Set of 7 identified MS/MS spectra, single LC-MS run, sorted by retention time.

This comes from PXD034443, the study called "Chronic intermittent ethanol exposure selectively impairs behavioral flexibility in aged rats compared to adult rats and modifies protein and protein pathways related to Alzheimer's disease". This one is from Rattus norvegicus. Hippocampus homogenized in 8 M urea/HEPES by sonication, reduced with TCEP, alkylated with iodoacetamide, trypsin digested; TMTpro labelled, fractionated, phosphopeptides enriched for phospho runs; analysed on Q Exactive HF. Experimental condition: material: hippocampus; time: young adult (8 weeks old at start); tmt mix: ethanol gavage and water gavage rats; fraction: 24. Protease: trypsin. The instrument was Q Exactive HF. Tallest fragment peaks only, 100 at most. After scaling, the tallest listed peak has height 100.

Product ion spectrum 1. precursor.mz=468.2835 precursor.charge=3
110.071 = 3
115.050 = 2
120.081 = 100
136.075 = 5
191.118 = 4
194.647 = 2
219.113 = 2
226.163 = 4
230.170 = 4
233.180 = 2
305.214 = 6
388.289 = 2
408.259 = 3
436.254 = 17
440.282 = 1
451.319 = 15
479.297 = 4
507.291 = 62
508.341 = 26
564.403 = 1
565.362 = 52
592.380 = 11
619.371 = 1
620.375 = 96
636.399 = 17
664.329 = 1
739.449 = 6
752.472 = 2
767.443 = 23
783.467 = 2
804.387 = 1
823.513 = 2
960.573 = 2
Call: (+304.21)-MALFAGGK(+304.21) - 0.99
Matched peaks: 115.050 GG internal, 120.081 imm F, 191.118 FA-CO internal, 219.113 FA internal, 226.163 y1++, 305.214 tag ion, 408.259 a1, 436.254 b1, 451.319 y1, 479.297 a2, 507.291 b2, 508.341 y2, 565.362 y3, 592.380 a3, 619.371 y4-NH3, 620.375 b3, 636.399 y4, 739.449 a4, 767.443 b4, 783.467 y5

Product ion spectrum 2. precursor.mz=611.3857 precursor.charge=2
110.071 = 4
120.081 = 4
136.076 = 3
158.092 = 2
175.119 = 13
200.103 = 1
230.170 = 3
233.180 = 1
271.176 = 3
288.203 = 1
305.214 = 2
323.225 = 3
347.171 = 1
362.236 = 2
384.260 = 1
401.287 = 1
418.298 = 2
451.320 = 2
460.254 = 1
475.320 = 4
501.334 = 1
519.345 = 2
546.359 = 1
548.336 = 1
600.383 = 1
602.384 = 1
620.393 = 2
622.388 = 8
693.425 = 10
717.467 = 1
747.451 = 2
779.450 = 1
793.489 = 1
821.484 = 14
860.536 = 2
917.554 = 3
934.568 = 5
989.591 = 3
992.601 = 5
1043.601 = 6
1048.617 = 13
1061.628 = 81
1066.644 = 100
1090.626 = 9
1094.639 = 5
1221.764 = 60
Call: (+304.21)-GLFAQLIR - 0.99
Protein's organism: Rattus norvegicus
Matched peaks: 120.081 imm F, 158.092 y1-NH3, 175.119 y1, 271.176 y2-NH3, 288.203 y2, 305.214 tag ion, 362.236 b1, 384.260 y3-NH3, 401.287 y3, 475.320 b2, 600.383 y5, 602.384 p-H2O++, 622.388 b3, 693.425 b4, 747.451 y6, 793.489 a5, 821.484 b5, 860.536 y7, 934.568 b6, 1221.764 p

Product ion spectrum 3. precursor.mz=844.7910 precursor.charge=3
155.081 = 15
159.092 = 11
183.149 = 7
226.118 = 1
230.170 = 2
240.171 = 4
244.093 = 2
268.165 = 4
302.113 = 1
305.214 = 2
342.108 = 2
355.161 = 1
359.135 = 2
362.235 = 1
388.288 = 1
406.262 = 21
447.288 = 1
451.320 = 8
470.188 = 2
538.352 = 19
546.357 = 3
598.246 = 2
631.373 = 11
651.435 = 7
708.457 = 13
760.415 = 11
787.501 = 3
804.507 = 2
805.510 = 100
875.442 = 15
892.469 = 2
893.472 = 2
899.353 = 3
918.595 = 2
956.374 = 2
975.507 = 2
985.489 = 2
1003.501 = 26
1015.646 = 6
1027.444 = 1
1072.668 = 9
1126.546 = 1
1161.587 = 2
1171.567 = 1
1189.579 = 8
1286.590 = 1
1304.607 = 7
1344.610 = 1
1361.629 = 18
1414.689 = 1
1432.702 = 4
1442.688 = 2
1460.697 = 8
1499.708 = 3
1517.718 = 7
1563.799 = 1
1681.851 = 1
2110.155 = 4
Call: (+304.21)-TPQEDQWDGVGPIPGLSK(+304.21) - 0.99
Matched peaks: 155.081 GP internal, 159.092 imm W, 226.118 PQ internal, 244.093 DQ internal, 268.165 GPI internal, 302.113 WD internal, 305.214 tag ion, 355.161 PQE internal, 359.135 WDG internal, 406.262 b1, 451.320 y1, 470.188 PQED internal, 538.352 y2, 598.246 PQEDQ internal, 631.373 b3, 651.435 y3, 708.457 y4, 760.415 b4, 787.501 y5-H2O, 805.510 y5, 875.442 b5, 918.595 y6, 975.507 a6, 985.489 b6-H2O, 1003.501 b6, 1015.646 y7, 1072.668 y8, 1161.587 a7, 1171.567 b7-H2O, 1189.579 b7, 1286.590 b8-H2O, 1304.607 b8, 1344.610 b9-NH3, 1361.629 b9, 1432.702 a10, 1442.688 b10-H2O, 1460.697 b10, 1499.708 b11-H2O, 1517.718 b11

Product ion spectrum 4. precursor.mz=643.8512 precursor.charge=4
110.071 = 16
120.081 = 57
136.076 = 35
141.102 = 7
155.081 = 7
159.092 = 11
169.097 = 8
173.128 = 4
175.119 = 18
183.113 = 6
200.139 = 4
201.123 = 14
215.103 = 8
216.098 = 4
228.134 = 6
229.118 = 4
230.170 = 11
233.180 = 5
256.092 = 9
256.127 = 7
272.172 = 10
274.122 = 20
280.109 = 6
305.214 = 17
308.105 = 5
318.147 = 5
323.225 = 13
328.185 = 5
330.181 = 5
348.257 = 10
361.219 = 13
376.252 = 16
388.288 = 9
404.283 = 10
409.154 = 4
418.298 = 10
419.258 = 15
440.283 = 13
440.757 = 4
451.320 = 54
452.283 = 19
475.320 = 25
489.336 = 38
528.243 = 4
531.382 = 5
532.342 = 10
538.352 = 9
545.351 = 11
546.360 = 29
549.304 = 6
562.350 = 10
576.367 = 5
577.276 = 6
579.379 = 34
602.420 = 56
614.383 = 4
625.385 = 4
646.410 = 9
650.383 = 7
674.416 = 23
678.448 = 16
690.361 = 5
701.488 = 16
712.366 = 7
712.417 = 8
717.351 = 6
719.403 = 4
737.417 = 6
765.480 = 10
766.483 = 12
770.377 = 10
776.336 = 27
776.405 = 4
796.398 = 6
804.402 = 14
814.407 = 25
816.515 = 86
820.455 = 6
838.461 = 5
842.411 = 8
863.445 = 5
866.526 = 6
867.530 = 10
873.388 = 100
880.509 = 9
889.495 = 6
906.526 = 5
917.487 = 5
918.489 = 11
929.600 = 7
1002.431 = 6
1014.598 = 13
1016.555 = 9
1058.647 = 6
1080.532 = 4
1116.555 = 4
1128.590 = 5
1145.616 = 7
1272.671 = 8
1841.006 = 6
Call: (+304.21)-VAAQVDGGAQVQQVLNIEC(+57.02)LR - 0.90
Protein's organism: Rattus norvegicus
Matched peaks: 175.119 y1, 305.214 tag ion, 404.283 b1, 475.320 b2, 546.360 b3, 577.276 y4, 674.416 b4, 690.361 y5, 804.402 y6, 917.487 y7, 1016.555 y8, 1272.671 y10

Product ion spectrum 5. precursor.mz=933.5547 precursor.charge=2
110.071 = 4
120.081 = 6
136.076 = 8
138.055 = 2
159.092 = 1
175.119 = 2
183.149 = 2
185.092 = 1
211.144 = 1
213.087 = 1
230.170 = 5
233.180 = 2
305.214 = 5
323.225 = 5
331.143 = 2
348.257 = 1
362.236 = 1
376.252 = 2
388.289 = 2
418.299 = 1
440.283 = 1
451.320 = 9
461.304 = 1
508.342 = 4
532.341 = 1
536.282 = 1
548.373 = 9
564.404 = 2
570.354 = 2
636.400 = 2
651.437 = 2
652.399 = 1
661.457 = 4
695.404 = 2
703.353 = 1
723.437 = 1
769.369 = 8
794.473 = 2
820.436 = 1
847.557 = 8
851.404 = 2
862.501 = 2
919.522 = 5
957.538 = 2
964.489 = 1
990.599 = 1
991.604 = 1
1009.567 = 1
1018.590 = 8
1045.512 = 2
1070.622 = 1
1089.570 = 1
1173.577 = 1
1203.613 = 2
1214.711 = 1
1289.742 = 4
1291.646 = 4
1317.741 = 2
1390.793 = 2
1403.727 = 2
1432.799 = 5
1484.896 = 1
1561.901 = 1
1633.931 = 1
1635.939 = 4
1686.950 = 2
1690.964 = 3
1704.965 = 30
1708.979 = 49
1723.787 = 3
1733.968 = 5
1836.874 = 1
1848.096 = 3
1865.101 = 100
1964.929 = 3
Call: (+304.21)-GVAYVYLFTPK(+304.21) - 0.90
Protein's organism: Rattus norvegicus
Matched peaks: 120.081 imm F, 136.076 imm Y, 305.214 tag ion, 362.236 b1, 451.320 y1, 461.304 b2, 532.341 b3, 548.373 y2, 695.404 b4, 794.473 b5, 957.538 b6, 1070.622 b7, 1317.741 y8-NH3

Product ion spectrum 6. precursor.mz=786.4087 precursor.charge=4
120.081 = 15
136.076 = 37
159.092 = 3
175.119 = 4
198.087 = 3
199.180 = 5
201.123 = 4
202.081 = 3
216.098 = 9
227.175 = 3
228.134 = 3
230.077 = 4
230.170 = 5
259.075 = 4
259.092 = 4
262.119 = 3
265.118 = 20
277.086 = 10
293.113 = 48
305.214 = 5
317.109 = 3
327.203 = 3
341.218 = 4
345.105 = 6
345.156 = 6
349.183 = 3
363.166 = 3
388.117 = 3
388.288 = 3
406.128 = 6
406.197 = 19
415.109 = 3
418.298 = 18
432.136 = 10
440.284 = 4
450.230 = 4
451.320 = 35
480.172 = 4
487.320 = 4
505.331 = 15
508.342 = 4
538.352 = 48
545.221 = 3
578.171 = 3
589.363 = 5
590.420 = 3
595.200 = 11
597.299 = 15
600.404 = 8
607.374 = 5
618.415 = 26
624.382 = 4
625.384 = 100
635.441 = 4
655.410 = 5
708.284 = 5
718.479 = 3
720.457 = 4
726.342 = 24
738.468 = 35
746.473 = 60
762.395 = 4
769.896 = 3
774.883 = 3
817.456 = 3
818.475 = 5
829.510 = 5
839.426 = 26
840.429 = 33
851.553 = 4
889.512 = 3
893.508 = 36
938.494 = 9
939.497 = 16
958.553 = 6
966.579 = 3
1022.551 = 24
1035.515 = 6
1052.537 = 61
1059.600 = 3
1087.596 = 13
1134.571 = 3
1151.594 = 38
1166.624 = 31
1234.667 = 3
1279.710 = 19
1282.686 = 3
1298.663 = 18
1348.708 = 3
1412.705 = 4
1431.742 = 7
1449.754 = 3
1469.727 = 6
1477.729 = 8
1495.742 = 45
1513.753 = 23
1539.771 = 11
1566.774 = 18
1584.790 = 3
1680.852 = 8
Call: (+304.21)-ISLQM(+15.99)EEFNTAIYSNDDLLSSK(+304.21) - 0.99
Protein's organism: Rattus norvegicus
Matched peaks: 120.081 imm F, 136.076 imm Y, 198.087 NT-H2O internal, 199.180 LL-CO internal, 201.123 SL internal, 202.081 SN internal, 216.098 NT internal, 227.175 LL internal, 230.077 ND internal, 259.075 M(+15.99)E-H2O internal, 259.092 EE internal, 262.119 FN internal, 277.086 M(+15.99)E internal, 305.214 tag ion, 317.109 SND internal, 345.105 NDD internal, 345.156 FNT-H2O internal, 363.166 FNT internal, 388.117 M(+15.99)EE-H2O internal, 406.128 M(+15.99)EE internal, 418.298 b1, 432.136 SNDD internal, 451.320 y1, 480.172 YSND internal, 487.320 b2-H2O, 505.331 b2, 538.352 y2, 590.420 a3, 600.404 b3-H2O, 607.374 y3-H2O, 618.415 b3, 625.384 y3, 718.479 a4, 720.457 y4-H2O, 738.468 y4, 746.473 b4, 829.510 b5-CH4SO, 851.553 y5, 893.508 b5, 958.553 b6-CH4SO, 966.579 y6, 1022.551 b6, 1087.596 b7-CH4SO, 1134.571 b7-NH3, 1151.594 b7, 1234.667 b8-CH4SO, 1282.686 y9, 1298.663 b8, 1348.708 b9-CH4SO, 1412.705 b9, 1449.754 b10-CH4SO, 1495.742 b10-H2O, 1513.753 b10, 1566.774 b11-H2O, 1584.790 b11, 1680.852 b12-NH3

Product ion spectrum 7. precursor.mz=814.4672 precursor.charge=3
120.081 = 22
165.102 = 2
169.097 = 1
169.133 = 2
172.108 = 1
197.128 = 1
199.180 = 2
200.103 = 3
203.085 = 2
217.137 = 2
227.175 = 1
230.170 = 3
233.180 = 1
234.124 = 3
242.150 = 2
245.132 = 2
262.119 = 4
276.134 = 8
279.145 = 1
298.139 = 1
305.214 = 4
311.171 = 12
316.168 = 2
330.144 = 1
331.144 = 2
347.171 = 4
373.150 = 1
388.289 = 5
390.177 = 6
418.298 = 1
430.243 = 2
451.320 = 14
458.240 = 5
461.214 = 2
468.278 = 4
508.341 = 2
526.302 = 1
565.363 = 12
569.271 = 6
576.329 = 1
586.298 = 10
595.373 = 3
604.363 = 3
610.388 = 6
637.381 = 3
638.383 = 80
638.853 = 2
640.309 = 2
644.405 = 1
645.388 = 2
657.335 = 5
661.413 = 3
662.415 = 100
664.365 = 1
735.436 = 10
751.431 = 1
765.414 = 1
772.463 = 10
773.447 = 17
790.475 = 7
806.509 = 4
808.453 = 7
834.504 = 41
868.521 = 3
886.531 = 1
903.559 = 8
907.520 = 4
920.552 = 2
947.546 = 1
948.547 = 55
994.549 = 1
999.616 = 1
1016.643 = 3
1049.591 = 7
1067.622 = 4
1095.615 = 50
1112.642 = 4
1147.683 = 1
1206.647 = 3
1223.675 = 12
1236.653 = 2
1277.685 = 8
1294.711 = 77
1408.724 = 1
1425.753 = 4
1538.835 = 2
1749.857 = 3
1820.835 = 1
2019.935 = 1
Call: (+304.21)-YGLPVNFQAMLLQPNK(+304.21) - 0.99
Matched peaks: 120.081 imm F, 169.133 PV-CO internal, 172.108 QA-CO internal, 197.128 PV internal, 199.180 LL-CO internal, 200.103 QA internal, 203.085 AM internal, 217.137 ML-CO internal, 227.175 LL internal, 234.124 NF-CO internal, 242.150 LQ internal, 245.132 ML internal, 262.119 NF internal, 276.134 FQ internal, 305.214 tag ion, 311.171 PVN internal, 316.168 AML internal, 331.144 QAM internal, 347.171 FQA internal, 390.177 NFQ internal, 451.320 y1, 458.240 PVNF internal, 461.214 NFQA internal, 468.278 b1, 565.363 y2, 586.298 PVNFQ internal, 610.388 a3, 638.383 b3, 644.405 y3-H2O, 645.388 y3-NH3, 657.335 PVNFQA internal, 662.415 y3, 735.436 b4, 772.463 y4-H2O, 773.447 y4-NH3, 790.475 y4, 806.509 a5, 834.504 b5, 886.531 y5-NH3, 903.559 y5, 920.552 a6, 948.547 b6, 999.616 y6-NH3, 1016.643 y6, 1067.622 a7, 1095.615 b7, 1147.683 y7, 1206.647 b8-NH3, 1223.675 b8, 1277.685 b9-NH3, 1294.711 b9, 1408.724 b10-NH3, 1425.753 b10, 1538.835 b11